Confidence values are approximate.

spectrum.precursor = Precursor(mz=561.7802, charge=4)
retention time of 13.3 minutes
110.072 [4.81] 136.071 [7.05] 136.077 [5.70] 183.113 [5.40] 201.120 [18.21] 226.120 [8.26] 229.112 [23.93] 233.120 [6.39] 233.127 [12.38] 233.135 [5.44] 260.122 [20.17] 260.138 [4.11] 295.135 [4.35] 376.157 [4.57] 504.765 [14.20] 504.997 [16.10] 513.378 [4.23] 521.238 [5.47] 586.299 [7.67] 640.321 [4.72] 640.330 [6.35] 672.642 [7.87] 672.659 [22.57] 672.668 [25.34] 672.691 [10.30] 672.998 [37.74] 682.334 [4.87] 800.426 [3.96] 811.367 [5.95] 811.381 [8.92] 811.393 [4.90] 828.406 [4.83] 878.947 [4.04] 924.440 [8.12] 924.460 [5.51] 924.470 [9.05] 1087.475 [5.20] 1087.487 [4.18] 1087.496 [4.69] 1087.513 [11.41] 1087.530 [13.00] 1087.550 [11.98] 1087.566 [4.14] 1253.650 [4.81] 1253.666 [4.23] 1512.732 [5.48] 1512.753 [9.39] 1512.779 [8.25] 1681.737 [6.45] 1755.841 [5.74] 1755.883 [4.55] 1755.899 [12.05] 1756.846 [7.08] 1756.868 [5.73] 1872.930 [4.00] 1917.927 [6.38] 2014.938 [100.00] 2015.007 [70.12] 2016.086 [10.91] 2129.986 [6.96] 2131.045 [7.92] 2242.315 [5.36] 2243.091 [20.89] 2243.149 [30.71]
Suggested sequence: IDPYDKPNTIYIERHEPSG (confidence 0.99)
Chemical formula: C100H150N26O33; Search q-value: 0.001; Observed mass: 2243.092 Da
Fragment ions: imm H = 110.072, imm Y = 136.077, a2 = 201.120, b2 = 229.112, y3 = 260.122, internal DPY = 376.157, y16^3+ = 640.321, y17^3+ = 672.668, y17^3+ 13C = 672.998, y6 = 682.334, y7 = 811.367, b7-H2O = 811.393, y8 = 924.460, y9 = 1087.513, y13 = 1512.753, y15 = 1755.883, y15 13C = 1756.868, y18 = 2131.045

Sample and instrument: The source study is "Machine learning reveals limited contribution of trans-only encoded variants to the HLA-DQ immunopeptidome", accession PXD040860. The sample was obtained from Homo sapiens. The sample: run type: fraction series; strain: IHW09093; material: HLA-homozygous B lymphoblastoid cells; medium: RPMI with 15% fetal bovine serum and sodium pyruvate; extract: HLA-DQ-bound peptides (SPVL3 antibody affinity eluate); fraction: RP-HPLC fraction 19. Note that the peptides were measured with no protease digestion. Which instrument? TripleTOF 5600.